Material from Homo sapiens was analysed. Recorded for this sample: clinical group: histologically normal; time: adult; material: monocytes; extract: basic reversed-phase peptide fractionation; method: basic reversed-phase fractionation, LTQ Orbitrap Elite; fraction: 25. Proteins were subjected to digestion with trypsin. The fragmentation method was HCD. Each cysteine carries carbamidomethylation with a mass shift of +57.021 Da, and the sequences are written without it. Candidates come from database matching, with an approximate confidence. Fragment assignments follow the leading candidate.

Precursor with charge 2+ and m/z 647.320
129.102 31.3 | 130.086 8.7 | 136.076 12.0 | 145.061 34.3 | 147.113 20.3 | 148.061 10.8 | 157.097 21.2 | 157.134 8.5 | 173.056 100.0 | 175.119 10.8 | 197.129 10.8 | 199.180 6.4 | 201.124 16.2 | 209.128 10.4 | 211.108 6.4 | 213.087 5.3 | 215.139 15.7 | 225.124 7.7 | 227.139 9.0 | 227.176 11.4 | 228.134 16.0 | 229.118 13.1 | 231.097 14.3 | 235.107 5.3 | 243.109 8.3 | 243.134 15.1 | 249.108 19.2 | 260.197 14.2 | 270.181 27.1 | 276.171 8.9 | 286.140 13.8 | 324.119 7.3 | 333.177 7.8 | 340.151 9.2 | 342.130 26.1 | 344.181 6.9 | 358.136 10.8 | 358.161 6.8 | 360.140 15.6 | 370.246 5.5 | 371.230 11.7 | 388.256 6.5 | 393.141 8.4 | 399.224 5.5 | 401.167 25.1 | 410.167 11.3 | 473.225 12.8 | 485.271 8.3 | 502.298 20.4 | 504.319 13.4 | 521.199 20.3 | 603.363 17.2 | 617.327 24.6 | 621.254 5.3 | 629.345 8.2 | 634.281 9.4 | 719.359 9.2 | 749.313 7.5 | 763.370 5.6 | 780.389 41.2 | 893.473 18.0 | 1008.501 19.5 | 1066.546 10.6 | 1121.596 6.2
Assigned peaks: 147.113 [y1], 260.197 [y2], 388.256 [y3], 502.298 [y4], 617.327 [y5], 780.389 [y6], 893.473 [y7], 1008.501 [y8], 173.056 [b1], 286.140 [b2], 401.167 [b3], 129.102 [y1-H2O], 130.086 [y1-NH3], 370.246 [y3-H2O], 371.230 [y3-NH3], 485.271 [y4-NH3], 763.370 [y6-NH3], 145.061 [a1], 201.124 [int(LD-CO)], 229.118 [int(LD)], 243.109 [int(NQ)], 358.136 [int(DNQ)], 393.141 [int(YDN)], 521.199 [int(YDNQ)], 136.076 [imm(Y)]
Interpretation: [Carbamyl]-ELDLYDNQIK
Posterior probability: 99%
Formula: C56H88N14O21; Calculated mass: 1292.6248 Da; Explained intensity: 53%; Bonds covered: 9 of 9; Protein: Protein phosphatase 1 regulatory subunit 7 (PPP1R7, Q15435); Taxon: Homo sapiens; Order taken from the database: none